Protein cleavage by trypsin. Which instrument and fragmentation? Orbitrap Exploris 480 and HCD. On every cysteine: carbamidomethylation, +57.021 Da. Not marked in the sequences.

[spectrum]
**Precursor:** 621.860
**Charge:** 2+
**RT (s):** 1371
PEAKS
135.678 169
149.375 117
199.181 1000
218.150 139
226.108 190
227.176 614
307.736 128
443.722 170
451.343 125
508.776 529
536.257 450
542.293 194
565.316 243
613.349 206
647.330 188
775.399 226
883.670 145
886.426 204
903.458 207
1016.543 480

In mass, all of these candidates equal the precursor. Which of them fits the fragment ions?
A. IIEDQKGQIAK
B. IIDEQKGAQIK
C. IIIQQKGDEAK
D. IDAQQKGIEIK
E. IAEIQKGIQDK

Which one? C, IIIQQKGDEAK. Ion matches (b and y): 5 for A, 4 for B, 7 for C, 1 for D and 1 for E.

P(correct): 0.99
Fragment ions:
199.181	a2
227.176	b2
508.776	y9^2+
1016.543	y9
565.316	y10^2+
775.399	y7
903.458	y8
613.349	p-17^2+
886.426	y8-17
443.722	y8-17^2+
218.150	y2